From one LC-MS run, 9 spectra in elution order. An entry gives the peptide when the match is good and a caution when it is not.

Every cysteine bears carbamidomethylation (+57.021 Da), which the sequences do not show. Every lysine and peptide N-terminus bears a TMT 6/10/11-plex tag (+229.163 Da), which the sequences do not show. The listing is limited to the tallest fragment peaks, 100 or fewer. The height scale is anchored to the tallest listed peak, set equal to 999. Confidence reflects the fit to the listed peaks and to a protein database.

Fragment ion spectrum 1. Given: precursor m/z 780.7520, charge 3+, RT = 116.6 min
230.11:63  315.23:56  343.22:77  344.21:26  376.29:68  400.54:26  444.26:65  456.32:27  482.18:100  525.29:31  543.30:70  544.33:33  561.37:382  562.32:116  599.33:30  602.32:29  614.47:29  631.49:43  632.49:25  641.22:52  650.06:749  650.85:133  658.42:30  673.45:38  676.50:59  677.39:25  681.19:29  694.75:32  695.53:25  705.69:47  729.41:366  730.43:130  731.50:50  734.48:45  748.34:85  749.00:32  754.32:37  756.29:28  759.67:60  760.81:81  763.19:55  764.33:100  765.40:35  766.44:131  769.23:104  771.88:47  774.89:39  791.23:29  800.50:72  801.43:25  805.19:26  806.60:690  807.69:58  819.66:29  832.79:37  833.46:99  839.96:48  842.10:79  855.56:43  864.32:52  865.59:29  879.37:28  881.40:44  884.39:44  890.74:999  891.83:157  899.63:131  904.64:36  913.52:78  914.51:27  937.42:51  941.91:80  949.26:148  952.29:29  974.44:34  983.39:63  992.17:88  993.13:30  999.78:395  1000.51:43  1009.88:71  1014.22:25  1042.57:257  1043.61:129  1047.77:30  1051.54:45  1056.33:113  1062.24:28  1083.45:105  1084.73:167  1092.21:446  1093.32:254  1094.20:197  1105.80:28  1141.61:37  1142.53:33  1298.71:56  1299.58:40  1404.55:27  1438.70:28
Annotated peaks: none
Match: no peptide assigned

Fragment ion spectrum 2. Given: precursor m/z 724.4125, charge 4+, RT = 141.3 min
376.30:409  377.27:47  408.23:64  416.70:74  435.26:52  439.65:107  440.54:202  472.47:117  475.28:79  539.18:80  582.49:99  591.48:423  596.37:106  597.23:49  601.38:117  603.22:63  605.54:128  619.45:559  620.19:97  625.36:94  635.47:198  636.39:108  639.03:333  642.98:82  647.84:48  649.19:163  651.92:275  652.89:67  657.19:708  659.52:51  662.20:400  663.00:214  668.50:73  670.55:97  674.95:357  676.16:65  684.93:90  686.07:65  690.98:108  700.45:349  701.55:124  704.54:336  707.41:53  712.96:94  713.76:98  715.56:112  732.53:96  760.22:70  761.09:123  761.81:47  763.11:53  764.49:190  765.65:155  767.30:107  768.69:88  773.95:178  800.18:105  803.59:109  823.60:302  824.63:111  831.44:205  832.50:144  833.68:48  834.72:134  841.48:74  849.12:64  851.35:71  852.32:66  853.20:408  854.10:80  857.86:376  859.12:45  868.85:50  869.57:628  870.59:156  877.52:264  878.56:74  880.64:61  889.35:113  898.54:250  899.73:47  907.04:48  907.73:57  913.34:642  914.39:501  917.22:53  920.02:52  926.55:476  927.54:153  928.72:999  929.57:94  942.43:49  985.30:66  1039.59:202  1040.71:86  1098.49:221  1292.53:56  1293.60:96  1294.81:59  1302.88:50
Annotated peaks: 376.30 y1 +K | 596.37 y3 +GY | 591.48 y6^2+ +KVE | 649.19 y7^2+ +D | 773.95 y9^2+ +VE(na) | 823.60 y10^2+ +V | 928.72 y12^2+ +PL | 619.45 y12^3+ | 985.30 y13^2+ +L | 657.19 y13^3+ | 1098.49 y15^2+ +PE | 472.47 b2 +IE | 601.38 b3 +E | 700.45 b4 +V | 926.55 b6 +PE | 1039.59 b7 +L | 625.36 b9^2+ +PL | 674.95 b10^2+ +V | 800.18 b12^2+ +VE(na) | 857.86 b13^2+ +D | 707.41 y4-H2O | 898.54 a6 | 377.27 y1 13C | 597.23 y3 13C | 701.55 b4 13C | 927.54 b6 13C | 1040.71 b7 13C
Match: IEEVPELPLVVEDKVEGYK with a sodium ion in place of a proton (+21.982 Da) (unlocalised) (prob. 0.90)

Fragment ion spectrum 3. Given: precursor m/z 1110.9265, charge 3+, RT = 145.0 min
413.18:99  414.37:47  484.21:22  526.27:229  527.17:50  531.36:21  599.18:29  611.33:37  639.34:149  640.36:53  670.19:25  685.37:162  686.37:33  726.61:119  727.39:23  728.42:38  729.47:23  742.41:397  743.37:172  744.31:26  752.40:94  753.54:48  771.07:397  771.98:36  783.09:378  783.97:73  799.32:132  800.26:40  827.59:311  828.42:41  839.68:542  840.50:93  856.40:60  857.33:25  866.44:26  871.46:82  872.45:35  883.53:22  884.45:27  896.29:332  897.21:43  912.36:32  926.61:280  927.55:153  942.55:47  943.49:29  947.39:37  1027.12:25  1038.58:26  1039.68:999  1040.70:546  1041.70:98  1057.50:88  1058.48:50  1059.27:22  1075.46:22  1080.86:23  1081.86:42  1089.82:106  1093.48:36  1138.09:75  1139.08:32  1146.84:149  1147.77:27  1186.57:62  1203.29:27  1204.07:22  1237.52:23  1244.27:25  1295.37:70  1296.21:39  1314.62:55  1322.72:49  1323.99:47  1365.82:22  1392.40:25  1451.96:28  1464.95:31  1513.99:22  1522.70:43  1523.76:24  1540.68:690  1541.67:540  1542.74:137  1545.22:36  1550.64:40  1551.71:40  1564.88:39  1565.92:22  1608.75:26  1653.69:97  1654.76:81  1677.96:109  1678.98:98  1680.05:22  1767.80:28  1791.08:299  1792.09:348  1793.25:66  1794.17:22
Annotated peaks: 531.36 y5 | 685.37 y7 +PG | 742.41 y8 +G | 871.46 y9 +E | 942.55 y10 +A | 1057.50 y11 +D | 1186.57 y12 +E | 1314.62 y13 +Q | 1540.68 y15 +PE | 771.07 y15^2+ | 1653.69 y16 +L | 1146.84 y22^2+ | 1203.29 y23^2+ +L | 728.42 b5 | 926.61 b7 +VV | 1039.68 b8 +L | 1322.72 b11 +PGE | 1451.96 b12 +E | 726.61 b12^2+ | 1564.88 b13 +L | 783.09 b13^2+ | 1677.96 b14 +L | 839.68 b14^2+ | 1791.08 b15 +L | 896.29 b15^2+ | 1295.37 b22^2+ | 1464.95 b27^2+ | 1522.70 y15-H2O | 827.59 y16^2+ or b6 | 686.37 y7 13C | 729.47 b5 13C | 743.37 y8 13C | 872.45 y9 13C | 927.55 b7 13C | 943.49 y10 13C | 1040.70 b8 13C | 1058.48 y11 13C | 1523.76 y15-H2O 13C | 1541.67 y15 13C | 1565.92 b13 13C | 1654.76 y16 13C | 1678.98 b14 13C | 1792.09 b15 13C
Match: TVLGQVVLPGEELLLPEQEDAEGPGGAVER (prob. 0.99)

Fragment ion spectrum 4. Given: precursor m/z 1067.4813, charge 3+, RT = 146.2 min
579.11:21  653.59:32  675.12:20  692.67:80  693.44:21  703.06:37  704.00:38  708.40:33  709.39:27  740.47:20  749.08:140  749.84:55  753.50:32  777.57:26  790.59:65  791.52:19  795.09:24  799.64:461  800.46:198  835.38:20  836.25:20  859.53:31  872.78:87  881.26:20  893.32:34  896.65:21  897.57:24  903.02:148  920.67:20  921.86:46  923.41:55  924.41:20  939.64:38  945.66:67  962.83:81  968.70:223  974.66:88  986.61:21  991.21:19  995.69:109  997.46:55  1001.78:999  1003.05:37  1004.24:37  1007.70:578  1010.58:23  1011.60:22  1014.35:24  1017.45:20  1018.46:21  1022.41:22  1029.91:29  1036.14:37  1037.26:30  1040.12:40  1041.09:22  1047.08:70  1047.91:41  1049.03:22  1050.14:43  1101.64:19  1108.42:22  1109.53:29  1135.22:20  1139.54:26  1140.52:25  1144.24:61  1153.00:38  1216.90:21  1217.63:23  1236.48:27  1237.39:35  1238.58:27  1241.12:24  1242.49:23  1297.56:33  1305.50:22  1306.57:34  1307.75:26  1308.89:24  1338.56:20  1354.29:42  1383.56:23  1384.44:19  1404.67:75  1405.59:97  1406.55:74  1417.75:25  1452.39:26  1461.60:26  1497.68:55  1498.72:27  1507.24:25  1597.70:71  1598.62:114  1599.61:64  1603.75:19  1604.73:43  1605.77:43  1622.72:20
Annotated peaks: 1603.75 y13 | 708.40 b4 | 923.41 b6 +SQ | 1139.54 b8 +SE | 1383.56 b10 +DE | 749.08 b11^2+ +L | 1597.70 b12 +T | 799.64 b12^2+ | 924.41 b6 13C | 1384.44 b10 13C
Match: AMFESQSEDELTPFDM(ox)SIQCIQSVY (prob. 0.85); else none of these (prob. 0.15)

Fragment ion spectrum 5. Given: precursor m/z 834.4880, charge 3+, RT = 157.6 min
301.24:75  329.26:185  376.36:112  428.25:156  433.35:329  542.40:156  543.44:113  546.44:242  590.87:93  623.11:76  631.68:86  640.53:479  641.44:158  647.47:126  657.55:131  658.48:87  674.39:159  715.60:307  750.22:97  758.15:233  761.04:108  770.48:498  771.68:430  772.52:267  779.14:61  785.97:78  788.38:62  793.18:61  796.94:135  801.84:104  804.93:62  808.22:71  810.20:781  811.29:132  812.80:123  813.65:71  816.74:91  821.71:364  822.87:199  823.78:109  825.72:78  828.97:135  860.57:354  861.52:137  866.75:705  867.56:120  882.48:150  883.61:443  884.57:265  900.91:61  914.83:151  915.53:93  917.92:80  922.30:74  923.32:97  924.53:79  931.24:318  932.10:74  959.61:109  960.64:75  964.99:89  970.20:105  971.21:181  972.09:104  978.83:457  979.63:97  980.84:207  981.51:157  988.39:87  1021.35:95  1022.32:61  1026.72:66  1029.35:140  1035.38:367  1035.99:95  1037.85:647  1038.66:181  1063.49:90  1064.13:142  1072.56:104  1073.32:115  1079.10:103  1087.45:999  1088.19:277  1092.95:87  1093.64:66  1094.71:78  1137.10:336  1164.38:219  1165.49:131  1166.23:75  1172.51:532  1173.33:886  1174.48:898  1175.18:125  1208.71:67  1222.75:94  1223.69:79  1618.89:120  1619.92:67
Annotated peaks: none
Match: no peptide assigned

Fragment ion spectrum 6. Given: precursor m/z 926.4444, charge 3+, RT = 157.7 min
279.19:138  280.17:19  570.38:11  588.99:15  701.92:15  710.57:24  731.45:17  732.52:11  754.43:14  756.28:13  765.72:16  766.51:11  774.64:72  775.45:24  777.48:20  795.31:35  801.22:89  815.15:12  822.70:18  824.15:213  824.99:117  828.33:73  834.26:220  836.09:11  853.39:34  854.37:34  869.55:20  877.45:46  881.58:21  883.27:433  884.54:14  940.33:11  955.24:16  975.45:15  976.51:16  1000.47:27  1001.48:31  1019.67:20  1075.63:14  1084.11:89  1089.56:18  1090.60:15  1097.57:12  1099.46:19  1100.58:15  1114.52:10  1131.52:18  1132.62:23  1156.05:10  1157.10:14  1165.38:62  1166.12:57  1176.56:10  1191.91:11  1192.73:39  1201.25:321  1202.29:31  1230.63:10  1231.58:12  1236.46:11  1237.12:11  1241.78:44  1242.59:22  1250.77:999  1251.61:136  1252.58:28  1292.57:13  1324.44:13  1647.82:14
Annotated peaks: 279.19 y2 +FL | 869.55 y7 | 710.57 b11^2+ | 774.64 b12^2+ +Q | 824.15 b13^2+ +V | 881.58 b14^2+ +D | 1165.38 b18^2+ | 828.33 b6-H2O
Match: LMGSLDENSDQQVDFQEYAVFL (prob. 0.90)

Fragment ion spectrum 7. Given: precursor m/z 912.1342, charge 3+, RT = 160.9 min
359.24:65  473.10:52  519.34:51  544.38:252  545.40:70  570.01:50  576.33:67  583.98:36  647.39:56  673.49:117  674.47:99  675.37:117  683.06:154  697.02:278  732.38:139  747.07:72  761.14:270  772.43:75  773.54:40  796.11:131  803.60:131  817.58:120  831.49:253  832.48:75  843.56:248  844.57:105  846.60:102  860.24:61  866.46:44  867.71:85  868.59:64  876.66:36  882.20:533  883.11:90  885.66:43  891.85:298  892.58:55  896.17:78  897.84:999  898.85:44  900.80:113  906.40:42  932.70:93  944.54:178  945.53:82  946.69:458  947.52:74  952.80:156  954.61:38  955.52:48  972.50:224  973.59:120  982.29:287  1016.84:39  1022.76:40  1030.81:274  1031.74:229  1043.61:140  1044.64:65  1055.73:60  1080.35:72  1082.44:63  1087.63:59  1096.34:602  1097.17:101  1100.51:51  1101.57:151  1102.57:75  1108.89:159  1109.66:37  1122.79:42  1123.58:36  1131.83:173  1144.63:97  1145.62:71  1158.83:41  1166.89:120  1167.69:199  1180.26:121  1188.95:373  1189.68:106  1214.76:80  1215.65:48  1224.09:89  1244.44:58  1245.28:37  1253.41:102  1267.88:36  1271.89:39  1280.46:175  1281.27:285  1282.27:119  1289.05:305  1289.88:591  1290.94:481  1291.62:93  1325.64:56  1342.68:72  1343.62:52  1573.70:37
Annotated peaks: 544.38 y5 | 673.49 y6 +E | 772.43 y7 +V | 843.56 y8 +A | 972.50 y9 +E | 1101.57 y10 +E | 1342.68 y12 +QI | 796.11 y14^2+ +PE(na) | 846.60 y15^2+ +T | 896.17 y16^2+ +V | 952.80 y17^2+ +I | 1030.81 y19^2+ +GV | 1080.35 y20^2+ +V | 1108.89 y21^2+ +G | 1188.95 y22^2+ +C | 359.24 b1 +E | 519.34 b2 +C | 576.33 b3 +G | 675.37 b4 +V | 732.38 b5 +G | 831.49 b6 +V | 944.54 b7 +I | 1043.61 b8 +V | 1144.63 b9 +T | 697.02 b11^2+ +PE(na) | 761.14 b12^2+ +Q | 817.58 b13^2+ +I | 882.20 b14^2+ +E | 946.69 b15^2+ +E | 982.29 b16^2+ +A | 1096.34 b18^2+ +VE | 1131.83 b19^2+ +A | 1224.09 b21^2+ +AI | 954.61 y9-H2O | 955.52 y9-NH3 | 647.39 a4 | 545.40 y5 13C | 773.54 y7 13C | 832.48 b6 13C | 844.57 y8 13C | 945.53 b7 13C | 973.59 y9 13C | 1044.64 b8 13C | 1102.57 y10 13C | 1145.62 b9 13C | 1343.62 y12 13C
Match: ECGVGVIVTPEQIEEAVEAAINR and a sodium ion in place of a proton (+21.982 Da), position not fixed by the fragments (prob. 0.90)

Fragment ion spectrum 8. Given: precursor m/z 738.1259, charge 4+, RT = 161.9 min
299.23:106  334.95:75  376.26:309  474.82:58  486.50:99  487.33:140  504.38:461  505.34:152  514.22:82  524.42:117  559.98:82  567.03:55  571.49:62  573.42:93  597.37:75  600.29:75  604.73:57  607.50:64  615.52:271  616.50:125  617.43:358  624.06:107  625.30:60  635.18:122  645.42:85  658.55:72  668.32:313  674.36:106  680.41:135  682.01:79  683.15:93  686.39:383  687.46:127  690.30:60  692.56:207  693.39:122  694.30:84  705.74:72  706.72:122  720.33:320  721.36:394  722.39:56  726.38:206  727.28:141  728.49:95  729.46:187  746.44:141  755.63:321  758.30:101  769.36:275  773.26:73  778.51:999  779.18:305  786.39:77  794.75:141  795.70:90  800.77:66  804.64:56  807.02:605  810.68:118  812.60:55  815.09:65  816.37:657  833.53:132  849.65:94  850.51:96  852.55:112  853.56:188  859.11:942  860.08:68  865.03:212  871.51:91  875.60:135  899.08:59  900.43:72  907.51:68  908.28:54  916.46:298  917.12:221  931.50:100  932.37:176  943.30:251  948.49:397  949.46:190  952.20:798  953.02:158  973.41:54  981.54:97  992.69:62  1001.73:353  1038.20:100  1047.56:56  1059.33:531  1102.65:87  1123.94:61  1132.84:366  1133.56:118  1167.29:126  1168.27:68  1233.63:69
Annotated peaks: 376.26 y1 +K | 504.38 y2 +Q | 617.43 y3 +L | 746.44 y4 +E | 624.06 y8^2+ | 680.41 y9^2+ +L | 794.75 y11^2+ +DI | 859.11 y12^2+ +E | 916.46 y13^2+ +D | 952.20 y14^2+ +A | 1001.73 y15^2+ +V | 1059.33 y16^2+ +D | 1132.84 y17^2+ +F | 686.39 b5 | 833.53 b6 +F | 948.49 b7 +D | 1047.56 b8 +V | 1233.63 b10 +AD | 682.01 b11^2+ +E | 852.55 b14^2+ +DIL | 1102.65 b18^2+ | 1167.29 b19^2+ +E | 487.33 y2-NH3 | 729.46 y4-NH3 | 907.51 y13-H2O^2+ | 597.37 b4-H2O | 931.50 b7-NH3 | 505.34 y2 13C | 687.46 b5 13C | 949.46 b7 13C
Match: VGQTAFDVADEDILGYLEELQK plus a calcium ion in place of two protons (+37.947 Da), site not determined (prob. 0.90)

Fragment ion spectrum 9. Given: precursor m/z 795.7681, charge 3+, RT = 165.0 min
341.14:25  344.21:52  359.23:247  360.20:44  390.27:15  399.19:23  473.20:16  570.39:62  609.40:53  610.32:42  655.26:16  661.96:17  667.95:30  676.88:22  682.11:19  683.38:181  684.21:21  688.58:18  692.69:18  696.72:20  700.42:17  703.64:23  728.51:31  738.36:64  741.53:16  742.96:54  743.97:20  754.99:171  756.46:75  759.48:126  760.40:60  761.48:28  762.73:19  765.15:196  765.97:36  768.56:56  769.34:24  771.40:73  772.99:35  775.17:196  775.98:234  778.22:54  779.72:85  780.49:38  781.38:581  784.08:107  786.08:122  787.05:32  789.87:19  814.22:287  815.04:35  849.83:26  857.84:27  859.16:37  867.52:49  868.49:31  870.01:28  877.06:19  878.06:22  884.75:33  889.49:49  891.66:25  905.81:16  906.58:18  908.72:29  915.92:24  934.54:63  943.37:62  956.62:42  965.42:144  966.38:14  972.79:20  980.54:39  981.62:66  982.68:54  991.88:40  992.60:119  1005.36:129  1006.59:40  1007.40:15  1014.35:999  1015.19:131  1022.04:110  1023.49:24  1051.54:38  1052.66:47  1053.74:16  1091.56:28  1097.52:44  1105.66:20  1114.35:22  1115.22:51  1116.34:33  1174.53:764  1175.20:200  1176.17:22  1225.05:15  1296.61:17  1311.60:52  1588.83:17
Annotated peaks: none
Match: no confident match

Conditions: Derived from Homo sapiens. Sample conditions: fraction: 2. For digestion, trypsin was used. Peptides were fragmented with CID and the spectra were recorded on Orbitrap Fusion Lumos. MS2 resolution: low (0.5 m/z tolerance).